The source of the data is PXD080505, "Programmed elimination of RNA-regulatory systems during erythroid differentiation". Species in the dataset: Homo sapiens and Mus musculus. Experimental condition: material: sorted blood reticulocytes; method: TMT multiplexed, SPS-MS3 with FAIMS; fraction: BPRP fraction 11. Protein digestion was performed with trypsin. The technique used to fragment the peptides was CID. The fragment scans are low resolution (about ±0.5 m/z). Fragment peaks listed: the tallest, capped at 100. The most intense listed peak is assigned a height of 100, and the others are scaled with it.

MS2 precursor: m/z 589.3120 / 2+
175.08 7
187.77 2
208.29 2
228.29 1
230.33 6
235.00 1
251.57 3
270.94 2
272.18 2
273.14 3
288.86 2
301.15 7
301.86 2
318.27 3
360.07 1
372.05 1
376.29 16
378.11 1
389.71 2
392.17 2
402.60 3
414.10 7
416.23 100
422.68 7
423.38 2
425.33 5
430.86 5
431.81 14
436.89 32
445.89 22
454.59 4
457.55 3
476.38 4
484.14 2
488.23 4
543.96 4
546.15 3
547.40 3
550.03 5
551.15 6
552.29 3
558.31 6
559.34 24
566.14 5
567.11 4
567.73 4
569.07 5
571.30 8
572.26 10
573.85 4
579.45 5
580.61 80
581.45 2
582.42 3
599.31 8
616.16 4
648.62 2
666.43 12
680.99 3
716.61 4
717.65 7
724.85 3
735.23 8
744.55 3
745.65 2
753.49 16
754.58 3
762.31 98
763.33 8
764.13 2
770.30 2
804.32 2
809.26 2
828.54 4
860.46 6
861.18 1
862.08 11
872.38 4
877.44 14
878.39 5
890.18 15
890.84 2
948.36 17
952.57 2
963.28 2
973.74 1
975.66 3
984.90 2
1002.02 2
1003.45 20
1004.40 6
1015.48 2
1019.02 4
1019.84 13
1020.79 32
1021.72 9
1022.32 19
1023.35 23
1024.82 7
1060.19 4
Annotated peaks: 175.08 y1; 425.33 y3; 599.31 y5; 762.31 y6; 877.44 y7; 301.15 b1; 416.23 b2; 666.43 b4; 753.49 b5; 890.18 b6; 445.89 b6++; 1003.45 b7; 860.46 y7-NH3; 872.38 b6-H2O; 436.89 b6-H2O++; 273.14 a1; 580.61 prec-H2O++; 754.58 b5 isotope; 763.33 y6 isotope; 878.39 y7 isotope; 1004.40 b7 isotope
Candidate peptides:
1. [TMT6plex]-ADYSSHLR (99%)
Elemental formula: C48[13C]4H81N14[15N]O16 | Calculated monoisotopic mass: 1176.6090 Da | Precursor mass error: +0.4 ppm | Intensity explained: 53% | Taxon: Mus musculus